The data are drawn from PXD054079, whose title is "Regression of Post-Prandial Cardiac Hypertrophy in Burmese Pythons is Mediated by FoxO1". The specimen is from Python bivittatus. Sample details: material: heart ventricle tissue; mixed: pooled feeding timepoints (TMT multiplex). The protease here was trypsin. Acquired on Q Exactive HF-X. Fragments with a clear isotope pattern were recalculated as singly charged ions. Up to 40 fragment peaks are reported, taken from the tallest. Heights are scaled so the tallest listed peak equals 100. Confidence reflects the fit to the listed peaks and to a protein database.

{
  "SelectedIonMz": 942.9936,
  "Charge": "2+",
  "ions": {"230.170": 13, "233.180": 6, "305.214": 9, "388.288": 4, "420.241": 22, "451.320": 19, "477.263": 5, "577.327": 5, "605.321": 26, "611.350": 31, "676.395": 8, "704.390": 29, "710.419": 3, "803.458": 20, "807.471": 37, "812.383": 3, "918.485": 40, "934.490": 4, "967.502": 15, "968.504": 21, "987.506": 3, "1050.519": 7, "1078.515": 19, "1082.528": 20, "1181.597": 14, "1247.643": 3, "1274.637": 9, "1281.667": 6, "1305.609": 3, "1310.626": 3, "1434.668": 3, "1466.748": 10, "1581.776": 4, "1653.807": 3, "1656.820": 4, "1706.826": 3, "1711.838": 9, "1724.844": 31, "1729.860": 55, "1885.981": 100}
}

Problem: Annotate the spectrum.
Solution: 305.21 intact tag | 420.24 b1 | 451.32 y1 | 477.26 b2 | 577.33 a3 | 605.32 b3 | 611.35 y2 | 676.40 a4 | 704.39 b4 | 710.42 y3 | 803.46 b5 | 807.47 y4 | 918.49 b6 | 967.50 y5 | 1050.52 a7 | 1078.52 b7 | 1082.53 y6 | 1181.60 y7 | 1274.64 b9 | 1434.67 b10

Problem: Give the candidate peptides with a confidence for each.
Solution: [TMTpro]-DGQVVDC[Carbamidomethyl]PVC[Carbamidomethyl]K[TMTpro]
Estimated probability: 0.99

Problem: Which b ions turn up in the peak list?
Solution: b1, b2, b3, b4, b5, b6, b7, b9 and b10.